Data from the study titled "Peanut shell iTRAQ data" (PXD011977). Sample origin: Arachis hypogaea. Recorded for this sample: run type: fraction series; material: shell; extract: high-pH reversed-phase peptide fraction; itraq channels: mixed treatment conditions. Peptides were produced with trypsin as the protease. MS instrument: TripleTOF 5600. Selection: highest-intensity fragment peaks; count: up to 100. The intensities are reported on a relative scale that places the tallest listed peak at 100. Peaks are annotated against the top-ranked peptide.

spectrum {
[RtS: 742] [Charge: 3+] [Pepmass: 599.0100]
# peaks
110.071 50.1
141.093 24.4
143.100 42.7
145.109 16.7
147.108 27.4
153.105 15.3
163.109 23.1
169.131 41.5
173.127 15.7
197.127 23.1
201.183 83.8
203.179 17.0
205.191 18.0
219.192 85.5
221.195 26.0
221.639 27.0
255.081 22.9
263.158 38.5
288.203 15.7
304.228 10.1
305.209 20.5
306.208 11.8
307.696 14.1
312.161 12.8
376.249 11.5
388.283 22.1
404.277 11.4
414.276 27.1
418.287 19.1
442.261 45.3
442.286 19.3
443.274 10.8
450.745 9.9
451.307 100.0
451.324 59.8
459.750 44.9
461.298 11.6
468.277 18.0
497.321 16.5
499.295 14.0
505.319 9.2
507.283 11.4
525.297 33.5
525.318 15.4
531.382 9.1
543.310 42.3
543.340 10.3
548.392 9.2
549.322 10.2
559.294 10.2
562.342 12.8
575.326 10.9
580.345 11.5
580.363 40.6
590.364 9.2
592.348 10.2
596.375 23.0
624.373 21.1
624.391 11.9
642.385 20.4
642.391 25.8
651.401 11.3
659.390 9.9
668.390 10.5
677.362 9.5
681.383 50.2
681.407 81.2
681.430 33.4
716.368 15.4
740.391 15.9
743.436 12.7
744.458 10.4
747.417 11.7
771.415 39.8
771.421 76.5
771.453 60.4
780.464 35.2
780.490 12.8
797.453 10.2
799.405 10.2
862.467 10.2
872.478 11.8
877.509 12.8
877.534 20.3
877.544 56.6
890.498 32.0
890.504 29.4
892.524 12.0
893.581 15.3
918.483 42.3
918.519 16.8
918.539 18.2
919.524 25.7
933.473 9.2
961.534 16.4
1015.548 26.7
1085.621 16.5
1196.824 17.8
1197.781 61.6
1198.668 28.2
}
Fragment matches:
451.324	y1 +K[iTRAQ8plex]
580.363	y2 +E
681.407	y3 +T
780.464	y4 +V
877.534	y5 +P
221.639	b1++ +[iTRAQ8plex]-H
543.310	b2 +T
642.385	b3 +V
771.421	b4 +E
918.483	b5 +F
459.750	b5++
1015.548	b6 +P
562.342	y2-H2O
668.390	y9-H2O++
525.318	b2-H2O
263.158	b2-H2O++
624.373	b3-H2O
450.745	b5-H2O++
414.276	a1
743.436	a4
890.498	a5
110.071	imm(H)
305.209	cleaved tag
Sequences that fit:
  [iTRAQ8plex]-HTVEFPVTEK[iTRAQ8plex] (0.99)
Modifications: an iTRAQ 8-plex tag on the N-terminus and an iTRAQ 8-plex tag on K10
Calculated mass: 1794.0137 Da
Backbone bonds with an ion: 9 of 9
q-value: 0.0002
From protein: Patellin-3 (Ahy_A03g012295, A0A445DT01)
Taxon: Arachis hypogaea
Measured neutral mass: 1794.008 Da